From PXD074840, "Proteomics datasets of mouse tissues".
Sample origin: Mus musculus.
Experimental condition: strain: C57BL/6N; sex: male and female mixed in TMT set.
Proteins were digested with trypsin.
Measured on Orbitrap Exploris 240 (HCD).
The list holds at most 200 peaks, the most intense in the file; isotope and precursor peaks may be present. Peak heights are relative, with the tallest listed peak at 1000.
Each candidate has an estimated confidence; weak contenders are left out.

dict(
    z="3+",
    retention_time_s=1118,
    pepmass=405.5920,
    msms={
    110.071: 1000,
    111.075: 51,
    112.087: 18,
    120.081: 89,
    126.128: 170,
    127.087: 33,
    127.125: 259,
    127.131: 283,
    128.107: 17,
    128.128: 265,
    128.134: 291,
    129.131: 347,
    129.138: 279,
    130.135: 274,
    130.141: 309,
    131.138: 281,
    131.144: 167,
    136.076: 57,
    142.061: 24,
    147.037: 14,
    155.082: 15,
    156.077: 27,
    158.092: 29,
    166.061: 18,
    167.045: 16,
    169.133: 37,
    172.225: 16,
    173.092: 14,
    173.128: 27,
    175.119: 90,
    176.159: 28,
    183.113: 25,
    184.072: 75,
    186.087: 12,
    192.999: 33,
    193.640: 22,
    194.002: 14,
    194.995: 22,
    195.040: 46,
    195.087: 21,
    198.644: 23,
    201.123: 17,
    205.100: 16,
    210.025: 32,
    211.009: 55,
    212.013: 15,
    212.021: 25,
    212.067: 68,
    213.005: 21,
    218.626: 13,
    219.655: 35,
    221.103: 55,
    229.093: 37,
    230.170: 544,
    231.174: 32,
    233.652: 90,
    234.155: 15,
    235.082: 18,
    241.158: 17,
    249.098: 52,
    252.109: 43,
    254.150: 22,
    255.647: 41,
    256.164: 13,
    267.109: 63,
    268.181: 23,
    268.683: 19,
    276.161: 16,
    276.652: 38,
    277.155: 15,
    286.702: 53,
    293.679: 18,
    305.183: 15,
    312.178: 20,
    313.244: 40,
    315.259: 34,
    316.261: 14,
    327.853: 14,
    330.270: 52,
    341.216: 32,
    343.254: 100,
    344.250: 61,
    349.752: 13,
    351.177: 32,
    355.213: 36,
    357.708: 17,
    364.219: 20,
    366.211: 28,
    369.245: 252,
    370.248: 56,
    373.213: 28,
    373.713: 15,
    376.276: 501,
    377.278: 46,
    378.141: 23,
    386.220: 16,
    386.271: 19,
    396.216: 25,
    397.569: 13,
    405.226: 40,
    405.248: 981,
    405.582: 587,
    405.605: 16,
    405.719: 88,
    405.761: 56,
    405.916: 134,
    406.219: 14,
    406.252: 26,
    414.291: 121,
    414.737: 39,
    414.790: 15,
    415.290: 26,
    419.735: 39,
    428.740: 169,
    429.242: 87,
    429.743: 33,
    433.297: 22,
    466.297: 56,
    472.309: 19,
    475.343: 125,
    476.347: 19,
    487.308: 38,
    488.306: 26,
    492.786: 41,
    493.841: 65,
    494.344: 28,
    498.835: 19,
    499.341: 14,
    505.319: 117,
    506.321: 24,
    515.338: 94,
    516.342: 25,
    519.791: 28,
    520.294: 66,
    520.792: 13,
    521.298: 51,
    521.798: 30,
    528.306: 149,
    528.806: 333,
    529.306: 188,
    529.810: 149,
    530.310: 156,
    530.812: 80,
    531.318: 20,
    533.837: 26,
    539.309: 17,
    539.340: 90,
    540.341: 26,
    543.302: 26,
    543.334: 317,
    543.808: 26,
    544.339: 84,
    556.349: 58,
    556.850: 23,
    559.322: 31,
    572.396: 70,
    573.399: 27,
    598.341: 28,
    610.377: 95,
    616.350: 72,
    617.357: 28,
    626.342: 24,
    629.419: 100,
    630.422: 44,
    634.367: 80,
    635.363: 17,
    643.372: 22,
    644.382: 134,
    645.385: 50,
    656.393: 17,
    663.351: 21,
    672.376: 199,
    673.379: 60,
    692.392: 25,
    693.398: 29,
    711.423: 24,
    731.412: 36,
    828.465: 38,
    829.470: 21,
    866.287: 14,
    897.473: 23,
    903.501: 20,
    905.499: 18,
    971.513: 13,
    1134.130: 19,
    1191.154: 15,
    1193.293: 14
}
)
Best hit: NNK[TMT6plex]GPVK[TMT6plex] 70%
Measured neutral mass: 1213.754 Da
Marked peaks:
mz,ion
126.128,reporter ion
127.125,reporter ion
127.131,reporter ion
128.128,reporter ion
128.134,reporter ion
129.131,reporter ion
129.138,reporter ion
130.135,reporter ion
130.141,reporter ion
131.138,reporter ion
131.144,reporter ion
212.067,b2-NH3
229.093,b2
230.170,tag ion
231.174,tag ion isotope
286.702,y3++
293.679,b3++
376.276,y1
377.278,y1 isotope
475.343,y2
476.347,y2 isotope
493.841,y5++
494.344,y5++ isotope
572.396,y3
573.399,y3 isotope
626.342,b4-NH3
629.419,y4
630.422,y4 isotope
643.372,b4